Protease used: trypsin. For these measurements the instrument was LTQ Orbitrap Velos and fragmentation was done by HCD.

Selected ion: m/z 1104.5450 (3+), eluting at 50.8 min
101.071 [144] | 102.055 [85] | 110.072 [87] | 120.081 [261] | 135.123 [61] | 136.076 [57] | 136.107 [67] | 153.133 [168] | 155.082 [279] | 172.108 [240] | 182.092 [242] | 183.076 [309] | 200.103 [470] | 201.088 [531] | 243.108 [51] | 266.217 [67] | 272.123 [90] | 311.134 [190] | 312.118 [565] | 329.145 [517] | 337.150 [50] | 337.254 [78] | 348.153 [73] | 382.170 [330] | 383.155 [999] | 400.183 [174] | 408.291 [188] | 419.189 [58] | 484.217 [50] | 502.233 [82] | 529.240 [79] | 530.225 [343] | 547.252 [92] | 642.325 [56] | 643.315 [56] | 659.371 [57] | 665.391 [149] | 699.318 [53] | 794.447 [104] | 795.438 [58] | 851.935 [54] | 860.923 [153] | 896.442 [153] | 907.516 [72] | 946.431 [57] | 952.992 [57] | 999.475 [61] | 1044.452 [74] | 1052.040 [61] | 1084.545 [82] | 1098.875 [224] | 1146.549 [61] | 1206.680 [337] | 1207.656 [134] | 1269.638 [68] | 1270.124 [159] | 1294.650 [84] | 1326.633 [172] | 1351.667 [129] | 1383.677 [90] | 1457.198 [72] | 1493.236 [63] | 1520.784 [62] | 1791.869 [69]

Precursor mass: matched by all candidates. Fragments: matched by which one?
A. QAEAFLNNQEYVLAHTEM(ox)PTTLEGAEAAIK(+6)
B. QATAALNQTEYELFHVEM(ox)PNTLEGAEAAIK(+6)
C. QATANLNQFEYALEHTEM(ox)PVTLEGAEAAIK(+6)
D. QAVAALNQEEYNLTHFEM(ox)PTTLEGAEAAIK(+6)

QAEAFLNNQEYVLAHTEM(ox)PTTLEGAEAAIK(+6), labeled A. b and y ions matched to peaks: 18 for A, 8 for B, 8 for C and 9 for D.

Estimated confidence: secure
Fragment annotation: {"383.16": "b(4)-NH3", "312.12": "b(3)-NH3", "201.09": "AE internal", "329.15": "b(3)", "200.10": "b(2)", "530.23": "b(5)-NH3", "1206.68": "y(12)", "382.17": "b(4)-H2O", "183.08": "b(2)-NH3", "120.08": "immonium F", "182.09": "b(2)-H2O", "172.11": "a(2)", "1098.88": "parent-NH3+++", "311.13": "b(3)-H2O", "408.29": "y(4)", "400.18": "b(4)", "1326.63": "y(24)++", "153.13": "y(1)", "860.92": "y(16)++", "896.44": "y(17)++", "665.39": "y(7)", "101.07": "a(1)", "794.45": "y(8)", "547.25": "b(5)", "272.12": "AEA internal", "110.07": "immonium H", "102.06": "immonium E", "1294.65": "y(24)-CH4SO++", "529.24": "b(5)-H2O", "337.25": "y(3)", "348.15": "EAF internal", "907.52": "y(9)", "1791.87": "y(17)", "1269.64": "y(23)++", "136.11": "y(1)-NH3", "266.22": "y(2)", "135.12": "y(1)-H2O", "419.19": "AEAF internal", "952.99": "y(18)++", "136.08": "immonium Y", "642.33": "b(6)-H2O", "643.32": "b(6)-NH3", "851.94": "y(16)-H2O++", "243.11": "NQ internal"}